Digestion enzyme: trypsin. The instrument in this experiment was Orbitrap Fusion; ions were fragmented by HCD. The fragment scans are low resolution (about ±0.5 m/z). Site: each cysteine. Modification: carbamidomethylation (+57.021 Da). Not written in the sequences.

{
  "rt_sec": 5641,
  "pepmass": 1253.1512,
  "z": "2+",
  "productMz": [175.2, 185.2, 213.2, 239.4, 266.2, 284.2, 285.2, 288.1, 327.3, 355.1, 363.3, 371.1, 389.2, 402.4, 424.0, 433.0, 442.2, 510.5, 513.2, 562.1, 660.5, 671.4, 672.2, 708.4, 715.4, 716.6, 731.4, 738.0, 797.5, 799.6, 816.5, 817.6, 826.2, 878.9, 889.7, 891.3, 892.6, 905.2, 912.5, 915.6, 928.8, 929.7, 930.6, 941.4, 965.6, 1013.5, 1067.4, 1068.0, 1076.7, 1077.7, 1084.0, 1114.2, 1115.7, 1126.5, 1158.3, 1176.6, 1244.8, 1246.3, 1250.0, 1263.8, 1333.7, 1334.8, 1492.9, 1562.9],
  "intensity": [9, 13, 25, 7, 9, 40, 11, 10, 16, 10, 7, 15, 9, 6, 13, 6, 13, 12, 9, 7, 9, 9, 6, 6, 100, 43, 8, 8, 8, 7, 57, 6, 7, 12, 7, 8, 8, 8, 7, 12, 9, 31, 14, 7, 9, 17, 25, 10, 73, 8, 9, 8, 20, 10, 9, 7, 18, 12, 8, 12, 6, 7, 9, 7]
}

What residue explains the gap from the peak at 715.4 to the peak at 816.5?
The difference is 101.1, which corresponds to threonine (T), residue mass 101.0.

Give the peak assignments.
175.2: y1 +R; 288.1: y2 +I; 389.2: y3 +T; 715.4: y7; 816.5: y8 +T; 929.7: y9 +L; 1115.7: y11 +SV; 1333.7: y13 +AF; 1562.9: y16 +AGT; 213.2: b2 +LV; 284.2: b3 +A; 355.1: b4 +A; 912.5: y9-NH3; 266.2: b3-H2O; 708.4: b8-NH3; 185.2: a2; 327.3: a4; 915.6: a10; 716.6: y7 M+1; 817.6: y8 M+1; 930.6: y9 M+1

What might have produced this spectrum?
LVAAPGSEAFAGTAFSVLTPGGDTIR, high

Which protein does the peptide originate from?
Uncharacterized protein (TK0001_3555, A0A2N9AS08), residues 276 to 301 (not unique: other genes encoding it, 2).

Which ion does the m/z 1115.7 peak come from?
You are looking at y11 at m/z 1115.7, which corresponds to the last 11 residues (SVLTPGGDTIR), charge 1+.

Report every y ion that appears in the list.
y1, y2, y3, y7, y8, y9, y11, y13 and y16.